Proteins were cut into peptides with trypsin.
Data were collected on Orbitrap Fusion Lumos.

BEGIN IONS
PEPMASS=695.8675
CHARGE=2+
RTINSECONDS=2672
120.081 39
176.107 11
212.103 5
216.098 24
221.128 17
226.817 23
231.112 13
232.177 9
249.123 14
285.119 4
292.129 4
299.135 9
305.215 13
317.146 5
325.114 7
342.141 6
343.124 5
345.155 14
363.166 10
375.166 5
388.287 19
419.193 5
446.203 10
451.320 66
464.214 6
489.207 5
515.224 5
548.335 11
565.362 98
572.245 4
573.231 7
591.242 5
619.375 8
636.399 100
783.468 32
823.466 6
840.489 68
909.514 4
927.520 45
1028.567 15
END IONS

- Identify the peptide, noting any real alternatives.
  FTNTSGFANK[+304.2071]
ID confidence: high, 99%
Other possibilities: none

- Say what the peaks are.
  636.399  y(3)
565.362  y(2)
840.489  y(5)
451.320  y(1)
927.520  y(6)
120.081  imm. F
783.468  y(4)
216.098  internal TN
221.128  a(2)
1028.567  y(7)
249.123  b(2)
345.155  b(3)-H2O
305.215  tag ion
231.112  b(2)-H2O
548.335  y(2)-NH3
446.203  b(4)-H2O
363.166  b(3)
299.135  internal TNT-H2O
619.375  y(3)-NH3
464.214  b(4)
823.466  y(5)-NH3
317.146  internal TNT
591.242  b(6)-NH3
292.129  internal SGF
909.514  y(6)-H2O

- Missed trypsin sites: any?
  No site was missed.

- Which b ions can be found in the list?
  b2, b3 and b4.

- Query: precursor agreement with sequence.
  The error is -0.6 ppm relative to the theoretical m/z of 695.8679.